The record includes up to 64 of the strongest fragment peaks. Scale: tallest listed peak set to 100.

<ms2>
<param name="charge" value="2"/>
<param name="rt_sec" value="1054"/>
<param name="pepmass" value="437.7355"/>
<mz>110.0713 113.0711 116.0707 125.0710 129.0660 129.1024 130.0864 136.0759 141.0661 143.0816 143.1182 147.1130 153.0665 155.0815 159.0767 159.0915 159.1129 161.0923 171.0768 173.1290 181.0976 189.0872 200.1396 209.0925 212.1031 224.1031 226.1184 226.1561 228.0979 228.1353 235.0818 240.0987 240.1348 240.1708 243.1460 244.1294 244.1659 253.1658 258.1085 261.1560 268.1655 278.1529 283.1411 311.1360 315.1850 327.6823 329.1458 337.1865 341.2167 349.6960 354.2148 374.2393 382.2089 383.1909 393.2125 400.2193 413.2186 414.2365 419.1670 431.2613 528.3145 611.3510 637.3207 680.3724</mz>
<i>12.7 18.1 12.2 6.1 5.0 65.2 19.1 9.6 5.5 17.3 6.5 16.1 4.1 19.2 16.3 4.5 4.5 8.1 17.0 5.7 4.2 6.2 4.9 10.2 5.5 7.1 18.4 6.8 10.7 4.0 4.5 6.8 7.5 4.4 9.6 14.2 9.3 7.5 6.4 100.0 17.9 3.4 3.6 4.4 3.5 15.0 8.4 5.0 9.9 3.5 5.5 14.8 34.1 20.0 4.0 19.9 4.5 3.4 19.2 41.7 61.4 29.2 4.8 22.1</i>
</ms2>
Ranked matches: {"ASSTPGLNK": "firm, 99%"}
PTMs: none | Formula: C36H63N11O14 | Explained intensity: 54% | Backbone bonds with an ion: 7 of 8 | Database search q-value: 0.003 | From protein: Mitochondrial coenzyme A diphosphatase NUDT8 (NUDT8, Q8WV74) | Position in protein: 226-234 | Species: Homo sapiens | Neutral mass: 873.456 Da
Interpreted peaks: 261.16 [y2], 129.10 [y1-H2O], 528.31 [y5], 431.26 [y4], 382.21 [int(PGLN)], 611.35 [y6-H2O], 130.09 [y1-NH3], 268.17 [int(PGL)], 159.08 [b2], 147.11 [y1], 374.24 [y3], 244.13 [y2-NH3], 228.10 [b3-H2O], 243.15 [y2-H2O], 329.15 [b4-H2O], 141.07 [b2-H2O], 393.21 [y8-H2O++], 349.70 [y7-H2O++], 315.19 [y6++], 414.24 [y4-NH3]

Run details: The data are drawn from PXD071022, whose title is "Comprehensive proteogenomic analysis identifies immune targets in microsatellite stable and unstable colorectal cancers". Sampled organism(s): Homo sapiens. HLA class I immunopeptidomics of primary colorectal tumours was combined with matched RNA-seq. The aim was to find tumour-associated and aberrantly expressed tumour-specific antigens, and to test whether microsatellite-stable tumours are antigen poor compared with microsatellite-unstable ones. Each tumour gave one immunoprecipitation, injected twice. Sample conditions: material: primary tumor tissue (colon); clinical group: colorectal adenocarcinoma; extract: HLA class I peptides (W6/32 immunoprecipitation). These are peptides measured without any protease digest. Mass spectrometer used: Orbitrap Ascend.